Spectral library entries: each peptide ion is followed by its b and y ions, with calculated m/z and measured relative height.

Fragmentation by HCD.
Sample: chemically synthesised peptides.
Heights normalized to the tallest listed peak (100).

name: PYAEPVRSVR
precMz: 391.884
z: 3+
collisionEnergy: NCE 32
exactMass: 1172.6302
moz: [175.119, 261.123, 332.160, 357.224, 361.219, 421.746, 457.264, 461.203, 538.796, 713.442]
i: [11, 3, 1, 37, 4, 5, 56, 1, 100, 3]
ion: ["y(1)", "b(2)", "b(3)", "y(6)++", "y(3)", "y(7)++", "y(8)++", "b(4)", "y(9)++", "y(6)"]

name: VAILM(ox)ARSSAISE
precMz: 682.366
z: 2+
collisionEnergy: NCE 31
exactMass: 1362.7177
moz: [148.060, 171.113, 235.092, 284.197, 348.177, 397.281, 429.747, 473.263, 508.781, 544.316, 565.324, 608.840, 749.379, 771.455, 820.416, 858.487, 945.519, 967.451, 1016.556, 1080.535, 1129.640, 1193.620, 1264.657]
i: [34, 26, 100, 24, 6, 3, 2, 10, 10, 2, 1, 3, 6, 5, 20, 2, 6, 24, 70, 27, 47, 10, 3]
ion: ["y(1)", "b(2)", "y(2)", "b(3)", "y(3)", "b(4)", "b(8)++", "b(9)++", "b(10)++", "b(5)", "b(11)++", "b(12)++", "y(7)", "b(7)", "y(8)", "b(8)", "b(9)", "y(9)", "b(10)", "y(10)", "b(11)", "y(11)", "y(12)"]

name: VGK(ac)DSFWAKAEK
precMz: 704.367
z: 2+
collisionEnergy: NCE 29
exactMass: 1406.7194
moz: [147.113, 157.097, 276.155, 327.203, 347.193, 442.230, 475.287, 541.269, 546.325, 566.793, 626.322, 631.314, 654.833, 676.330, 732.404, 862.409, 879.472, 933.446, 966.504, 1081.531, 1132.579, 1251.637, 1261.621, 1308.658]
i: [35, 4, 12, 37, 28, 20, 22, 2, 26, 2, 45, 2, 100, 8, 32, 3, 22, 6, 43, 66, 10, 7, 13, 17]
ion: ["y(1)", "b(2)", "y(2)", "b(3)", "y(3)", "b(4)", "y(4)", "y(9)++", "y(5)", "b(10)++", "y(10)++", "b(11)++", "y(11)++", "b(6)", "y(6)", "b(7)", "y(7)", "b(8)", "y(8)", "y(9)", "b(10)", "y(10)", "b(11)", "y(11)"]

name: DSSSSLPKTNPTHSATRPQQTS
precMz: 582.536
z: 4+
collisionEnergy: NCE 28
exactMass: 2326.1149
moz: [106.050, 203.066, 207.098, 556.776, 557.772, 560.267, 584.299, 621.994, 651.005, 655.826, 680.015, 707.682, 709.026, 738.037, 741.365, 763.371, 817.416, 827.419, 875.945, 888.453, 975.485]
i: [10, 24, 6, 9, 2, 3, 17, 8, 16, 4, 37, 4, 100, 10, 13, 4, 3, 2, 19, 3, 6]
ion: ["y(1)", "b(2)", "y(2)", "y(10)++", "b(11)++", "y(5)", "y(16)+++", "y(17)+++", "y(18)+++", "y(12)++", "y(19)+++", "b(20)+++", "y(20)+++", "y(21)+++", "b(21)+++", "y(14)++", "y(7)", "y(15)++", "y(16)++", "y(8)", "y(9)"]

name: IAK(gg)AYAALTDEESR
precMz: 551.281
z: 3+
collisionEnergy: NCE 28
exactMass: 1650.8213
moz: [175.119, 185.128, 262.151, 318.135, 366.706, 368.659, 391.194, 402.224, 425.201, 427.266, 458.766, 498.303, 509.290, 520.236, 635.263, 661.367, 732.404, 734.357, 736.311, 769.876, 803.441, 849.395, 916.525, 920.432, 991.469, 1154.532]
i: [3, 10, 10, 1, 3, 10, 10, 6, 2, 5, 2, 4, 2, 26, 53, 5, 18, 4, 100, 1, 54, 24, 8, 10, 3, 1]
ion: ["y(1)", "b(2)", "y(2)", "y(5)++", "b(6)++", "y(6)++", "y(3)", "b(7)++", "y(7)++", "b(3)", "b(8)++", "b(4)", "b(9)++", "y(4)", "y(5)", "b(5)", "b(6)", "y(12)++", "y(6)", "y(13)++", "b(7)", "y(7)", "b(8)", "y(8)", "y(9)", "y(10)"]

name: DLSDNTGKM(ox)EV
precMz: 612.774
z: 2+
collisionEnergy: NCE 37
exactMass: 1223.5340
moz: [118.086, 229.118, 316.150, 394.164, 416.196, 431.177, 522.259, 579.281, 646.268, 680.328, 794.371, 909.398, 978.420, 996.430]
i: [13, 100, 9, 20, 4, 4, 14, 24, 4, 13, 8, 6, 8, 14]
ion: ["y(1)", "b(2)", "b(3)", "y(3)", "b(8)++", "b(4)", "y(4)", "y(5)", "b(6)", "y(6)", "y(7)", "y(8)", "b(9)", "y(9)"]

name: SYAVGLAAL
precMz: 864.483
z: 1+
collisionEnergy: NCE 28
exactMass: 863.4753
moz: [132.102, 203.139, 251.103, 274.176, 322.140, 387.260, 421.208, 444.282, 478.230, 543.350, 591.314, 614.387, 662.351, 733.388]
i: [2, 12, 24, 13, 100, 7, 26, 16, 43, 26, 58, 8, 61, 27]
ion: ["y(1)", "y(2)", "b(2)", "y(3)", "b(3)", "y(4)", "b(4)", "y(5)", "b(5)", "y(6)", "b(6)", "y(7)", "b(7)", "b(8)"]